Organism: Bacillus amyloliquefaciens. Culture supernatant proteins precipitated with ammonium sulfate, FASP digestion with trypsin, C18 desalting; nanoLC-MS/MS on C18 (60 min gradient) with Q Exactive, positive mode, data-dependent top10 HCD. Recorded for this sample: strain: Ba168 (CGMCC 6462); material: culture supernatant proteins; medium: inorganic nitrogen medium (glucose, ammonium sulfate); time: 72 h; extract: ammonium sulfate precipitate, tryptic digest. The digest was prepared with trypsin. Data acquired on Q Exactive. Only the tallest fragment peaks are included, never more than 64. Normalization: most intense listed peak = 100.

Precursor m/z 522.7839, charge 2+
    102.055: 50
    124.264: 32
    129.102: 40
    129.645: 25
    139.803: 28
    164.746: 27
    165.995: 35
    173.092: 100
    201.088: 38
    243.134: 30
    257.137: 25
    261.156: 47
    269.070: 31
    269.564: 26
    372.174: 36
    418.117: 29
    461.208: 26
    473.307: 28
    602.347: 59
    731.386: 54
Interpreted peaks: y2 (261.156), y4 (473.307), y5 (602.347), y6 (731.386), b2 (201.088), y1-H2O (129.102), a1 (102.055), a2 (173.092), internal LE (243.134), internal LEE (372.174)
First choice: EALEELVNK
Assignment confidence: very high, 99%
Alternative assignments: -
Mods: none
Chemical formula: C45H77N11O17
Theoretical neutral mass: 1043.5499 Da
Matched intensity: 63%
Cleavages seen: 5 of 8
Source protein: Thioredoxin (trxA, A0A0D7XV65)